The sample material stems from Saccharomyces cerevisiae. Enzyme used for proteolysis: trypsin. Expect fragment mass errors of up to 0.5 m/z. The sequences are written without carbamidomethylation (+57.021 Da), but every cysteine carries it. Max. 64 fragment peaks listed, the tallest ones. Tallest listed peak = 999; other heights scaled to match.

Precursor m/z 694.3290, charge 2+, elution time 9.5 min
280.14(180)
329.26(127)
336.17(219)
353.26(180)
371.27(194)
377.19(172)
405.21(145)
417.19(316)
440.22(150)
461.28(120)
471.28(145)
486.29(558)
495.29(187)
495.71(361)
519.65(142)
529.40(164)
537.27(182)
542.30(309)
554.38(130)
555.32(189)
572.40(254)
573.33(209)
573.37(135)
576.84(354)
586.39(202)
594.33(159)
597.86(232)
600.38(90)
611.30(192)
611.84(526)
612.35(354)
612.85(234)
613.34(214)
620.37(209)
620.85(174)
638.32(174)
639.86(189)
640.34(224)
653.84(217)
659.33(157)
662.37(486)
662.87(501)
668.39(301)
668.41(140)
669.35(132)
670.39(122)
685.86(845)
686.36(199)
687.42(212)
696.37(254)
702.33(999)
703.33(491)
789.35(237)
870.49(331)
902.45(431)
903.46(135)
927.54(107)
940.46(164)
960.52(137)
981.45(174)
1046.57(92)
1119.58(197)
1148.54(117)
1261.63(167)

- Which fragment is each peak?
  280.14 (y2 +NM[+15.9949]), 417.19 (y3 +H), 702.33 (y6 +PST), 789.35 (y7 +S), 902.45 (y8 +L), 371.27 (b3 +KLE), 486.29 (b4 +D), 686.36 (b6 +LS), 870.49 (b8 +PS), 611.84 (b11 2+ +THN), 353.26 (b3-H2O), 668.39 (b6-H2O), 703.33 (y6 isotope), 903.46 (y8 isotope)

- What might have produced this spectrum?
  KLEDLSPSTHNM[+15.9949] [very high]

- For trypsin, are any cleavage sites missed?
  n = 1; after K1.

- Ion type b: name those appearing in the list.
  b3, b4, b6, b8 and b11.